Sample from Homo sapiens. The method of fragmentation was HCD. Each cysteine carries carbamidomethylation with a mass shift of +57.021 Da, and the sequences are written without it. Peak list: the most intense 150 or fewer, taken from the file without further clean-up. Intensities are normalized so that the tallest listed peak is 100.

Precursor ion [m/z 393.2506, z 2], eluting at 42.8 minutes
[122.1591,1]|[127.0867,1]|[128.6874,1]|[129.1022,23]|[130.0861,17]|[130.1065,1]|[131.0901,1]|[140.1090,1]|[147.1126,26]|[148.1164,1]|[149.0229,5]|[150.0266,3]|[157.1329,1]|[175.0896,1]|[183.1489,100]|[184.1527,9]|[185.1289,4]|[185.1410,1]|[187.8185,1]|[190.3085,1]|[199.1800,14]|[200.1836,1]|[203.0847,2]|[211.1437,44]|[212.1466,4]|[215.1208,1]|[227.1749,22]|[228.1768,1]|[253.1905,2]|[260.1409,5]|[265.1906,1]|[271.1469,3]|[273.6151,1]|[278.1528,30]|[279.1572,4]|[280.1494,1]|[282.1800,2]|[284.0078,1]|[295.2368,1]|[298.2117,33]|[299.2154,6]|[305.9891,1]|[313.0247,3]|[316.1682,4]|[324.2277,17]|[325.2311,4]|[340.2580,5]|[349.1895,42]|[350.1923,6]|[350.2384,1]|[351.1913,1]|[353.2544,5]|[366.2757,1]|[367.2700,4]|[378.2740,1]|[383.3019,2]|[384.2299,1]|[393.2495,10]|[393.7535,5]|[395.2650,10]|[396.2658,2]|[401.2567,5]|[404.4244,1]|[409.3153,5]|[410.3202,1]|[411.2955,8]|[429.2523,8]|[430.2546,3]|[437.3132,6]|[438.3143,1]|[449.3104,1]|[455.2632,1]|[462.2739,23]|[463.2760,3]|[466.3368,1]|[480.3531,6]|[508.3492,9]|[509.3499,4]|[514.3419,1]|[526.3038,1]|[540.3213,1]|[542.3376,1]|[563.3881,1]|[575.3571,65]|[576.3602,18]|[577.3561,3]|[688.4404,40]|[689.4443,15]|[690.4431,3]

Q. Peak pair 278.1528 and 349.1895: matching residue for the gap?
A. Gap 71.0367: alanine (A), residue mass 71.0371.

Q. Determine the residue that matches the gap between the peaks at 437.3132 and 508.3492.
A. The two peaks differ by 71.0360; this matches alanine (A), residue mass 71.0371.

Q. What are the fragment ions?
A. 147.1126: y1 +K, 278.1528: y2 +M, 349.1895: y3 +A, 462.2739: y4 +I, 575.3571: y5 +L, 688.4404: y6 +L, 211.1437: b2 +PL, 324.2277: b3 +L, 437.3132: b4 +I, 508.3492: b5 +A, 129.1022: y1-H2O, 130.0861: y1-NH3, 260.1409: y2-H2O, 183.1489: a2, 409.3153: a4, 480.3531: a5, 393.2495: precursor²⁺, 157.1329: internal IA-CO, 175.0896: internal AM-CO, 185.1289: internal IA, 199.1800: internal LL-CO, 203.0847: internal AM, 227.1749: internal LL, 298.2117: internal LIA, 316.1682: internal IAM, 340.2580: internal LLI, 411.2955: internal LLIA, 429.2523: internal LIAM, 130.1065: y1-H2O iso1, 131.0901: y1-NH3 iso1, 148.1164: y1 iso1, 184.1527: a2 iso1, 200.1836: internal LL-CO iso1, 212.1466: b2 iso1, 228.1768: internal LL iso1, 279.1572: y2 iso1, 299.2154: internal LIA iso1, 325.2311: b3 iso1, 350.1923: y3 iso1, 393.7535: precursor²⁺ iso1, 410.3202: a4 iso1, 430.2546: internal LIAM iso1, 438.3143: b4 iso1, 463.2760: y4 iso1, 509.3499: b5 iso1, 576.3602: y5 iso1, 689.4443: y6 iso1, 690.4431: y6 iso2

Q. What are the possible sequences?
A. PLLIAMK
Certainty: 0.99

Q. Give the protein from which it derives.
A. DNA-directed RNA polymerases I, II, and III subunit RPABC2 (POLR2F, P61218), residues 89 to 95.